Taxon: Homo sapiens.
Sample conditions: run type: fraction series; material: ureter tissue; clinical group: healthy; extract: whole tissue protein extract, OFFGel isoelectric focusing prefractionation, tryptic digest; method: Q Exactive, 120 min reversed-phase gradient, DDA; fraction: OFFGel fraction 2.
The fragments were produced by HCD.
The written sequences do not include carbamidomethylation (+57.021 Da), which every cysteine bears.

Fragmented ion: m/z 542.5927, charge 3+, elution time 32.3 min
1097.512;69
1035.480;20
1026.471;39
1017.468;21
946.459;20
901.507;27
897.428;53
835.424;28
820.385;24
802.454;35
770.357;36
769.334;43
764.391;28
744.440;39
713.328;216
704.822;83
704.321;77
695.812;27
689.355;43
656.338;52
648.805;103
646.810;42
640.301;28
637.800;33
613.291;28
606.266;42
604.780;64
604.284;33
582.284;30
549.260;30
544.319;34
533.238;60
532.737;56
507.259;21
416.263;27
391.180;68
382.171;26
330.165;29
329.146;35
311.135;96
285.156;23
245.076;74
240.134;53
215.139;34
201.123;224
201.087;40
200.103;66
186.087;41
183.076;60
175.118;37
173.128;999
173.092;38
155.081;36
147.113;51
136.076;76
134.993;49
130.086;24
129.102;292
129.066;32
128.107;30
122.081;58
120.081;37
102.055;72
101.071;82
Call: SLEAQAEKYSQKED
Probability: 0.99
Could also be: none found
PTMs: none | Formula: C68H108N18O28 | Matched intensity: 65% | Bonds covered: 9 of 13 | Precursor neutral mass: 1624.756 Da | Order taken from the database: S1-L2, S10-Q11, K12-D14
Fragment matches:
* 101.071 = immonium Q
* 102.055 = immonium E
* 136.076 = immonium Y
* 173.092 = internal EA-CO
* 173.128 = a2
* 183.076 = internal EA-H2O
* 200.103 = internal AQ
* 201.087 = internal EA
* 201.123 = b2
* 245.076 = y2-H2O
* 311.135 = internal EAQ-H2O
* 329.146 = internal EAQ
* 330.165 = b3
* 391.180 = y3
* 549.260 = y9++
* 582.284 = b6-H2O
* 604.284 = y10-H2O++
* 604.780 = y10-NH3++
* 606.266 = y5
* 613.291 = y10++
* 648.805 = y11++
* 704.321 = y12-H2O++
* 704.822 = y12-H2O++ 13C
* 713.328 = y12++
* 769.334 = y6
* 897.428 = y7
* 1026.471 = y8
* 1097.512 = y9